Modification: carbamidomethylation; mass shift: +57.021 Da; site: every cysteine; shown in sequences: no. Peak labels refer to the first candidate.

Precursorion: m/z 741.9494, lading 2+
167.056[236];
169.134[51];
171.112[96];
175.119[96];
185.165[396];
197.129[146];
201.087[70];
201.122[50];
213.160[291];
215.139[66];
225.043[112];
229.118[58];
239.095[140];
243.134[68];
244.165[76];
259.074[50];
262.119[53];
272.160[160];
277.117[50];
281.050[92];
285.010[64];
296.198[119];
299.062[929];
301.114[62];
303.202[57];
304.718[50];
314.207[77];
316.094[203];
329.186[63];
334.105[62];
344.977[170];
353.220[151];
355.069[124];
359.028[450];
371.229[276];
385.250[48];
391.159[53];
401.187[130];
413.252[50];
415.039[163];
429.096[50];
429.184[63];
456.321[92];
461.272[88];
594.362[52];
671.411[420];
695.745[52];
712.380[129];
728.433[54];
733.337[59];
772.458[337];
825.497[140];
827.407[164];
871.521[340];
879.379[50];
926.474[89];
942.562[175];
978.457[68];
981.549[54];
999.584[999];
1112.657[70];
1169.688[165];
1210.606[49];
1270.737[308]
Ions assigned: 303.202 (y3 +GVK), 461.272 (y5 +GT), 671.411 (y7 +PL), 772.458 (y8 +T), 871.521 (y9 +V), 942.562 (y10 +A), 999.584 (y11 +G), 1169.688 (y13 +GI), 1270.737 (y14 +T), 213.160 (b2 +VI), 314.207 (b3 +T), 371.229 (b4 +G), 296.198 (b3-H2O), 353.220 (b4-H2O), 594.362 (b7-H2O), 185.165 (a2), 171.112 (internal GI), 197.129 (internal IT-H2O), 201.122 (internal VT), 215.139 (internal IT), 272.160 (internal ITG)
Top hit: VITGIGAVTPLGTGVK (secure, 99%)
Chemical formula: C67H119N17O20; Organism: Aquifex aeolicus; Precursor neutral mass: 1481.884 Da; Cleavage: one end was not made by the enzyme; Residues whose order the peaks leave open: V1-I2, P10-L11, G12-T13, G14-K16

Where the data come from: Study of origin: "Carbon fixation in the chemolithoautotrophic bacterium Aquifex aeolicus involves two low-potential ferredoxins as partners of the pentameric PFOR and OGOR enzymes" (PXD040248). The material is from Aquifex aeolicus. Sample conditions: strain: VF5; material: cells; medium: SME mineral medium with thiosulfate under H2/CO2; time: late exponential phase; extract: total protein extract (5% SDS), S-Trap digestion. Proteins were subjected to digestion with trypsin. How were the spectra acquired? On Q Exactive, using HCD.